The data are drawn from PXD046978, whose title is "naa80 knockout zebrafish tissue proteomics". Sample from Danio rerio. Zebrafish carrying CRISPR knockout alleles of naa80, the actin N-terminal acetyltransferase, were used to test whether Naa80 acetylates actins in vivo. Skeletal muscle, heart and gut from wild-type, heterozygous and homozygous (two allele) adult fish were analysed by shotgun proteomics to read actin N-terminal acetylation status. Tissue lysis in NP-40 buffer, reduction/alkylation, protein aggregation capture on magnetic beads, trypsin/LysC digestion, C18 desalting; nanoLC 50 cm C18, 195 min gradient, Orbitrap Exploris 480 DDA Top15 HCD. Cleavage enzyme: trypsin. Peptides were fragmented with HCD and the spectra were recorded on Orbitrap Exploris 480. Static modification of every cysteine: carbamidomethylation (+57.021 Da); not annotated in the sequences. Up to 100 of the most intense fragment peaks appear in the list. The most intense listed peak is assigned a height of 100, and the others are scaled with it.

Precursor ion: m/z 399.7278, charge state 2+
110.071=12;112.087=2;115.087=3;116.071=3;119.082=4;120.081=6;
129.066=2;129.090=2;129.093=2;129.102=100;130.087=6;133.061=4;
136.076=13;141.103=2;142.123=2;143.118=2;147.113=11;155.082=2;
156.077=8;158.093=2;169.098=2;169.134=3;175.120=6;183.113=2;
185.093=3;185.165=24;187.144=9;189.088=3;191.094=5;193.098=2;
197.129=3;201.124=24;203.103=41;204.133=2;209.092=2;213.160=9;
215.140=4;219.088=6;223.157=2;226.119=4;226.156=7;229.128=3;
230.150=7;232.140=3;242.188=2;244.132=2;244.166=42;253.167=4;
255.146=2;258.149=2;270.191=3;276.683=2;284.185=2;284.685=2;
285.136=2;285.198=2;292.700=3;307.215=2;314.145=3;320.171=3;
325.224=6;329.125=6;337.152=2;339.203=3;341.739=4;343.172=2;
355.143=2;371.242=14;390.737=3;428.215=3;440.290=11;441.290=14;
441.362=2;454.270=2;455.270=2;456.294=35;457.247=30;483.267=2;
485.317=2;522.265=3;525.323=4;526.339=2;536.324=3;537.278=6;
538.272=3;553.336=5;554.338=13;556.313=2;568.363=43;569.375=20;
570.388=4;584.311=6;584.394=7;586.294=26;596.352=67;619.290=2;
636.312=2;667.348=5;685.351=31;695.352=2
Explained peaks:
- 112.09: R-NH3 immonium
- 158.09: y1-NH3
- 175.12: y1
- 185.17: a2
- 213.16: b2
- 229.13: y4++
- 232.14: y2
- 285.14: y5-NH3++
- 343.17: y3-NH3
- 457.25: y4
- 586.29: y5
- 667.35: y6-H2O
- 685.35: y6
Shortlist:
1. LVEPQGR	95%
Modified residues: none
Formula: C34H59N11O11
Calculated mass: 797.4396 Da
Precursor error: +1.9 ppm
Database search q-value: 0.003
Taxon: Danio rerio
Order taken from the database: P4-Q5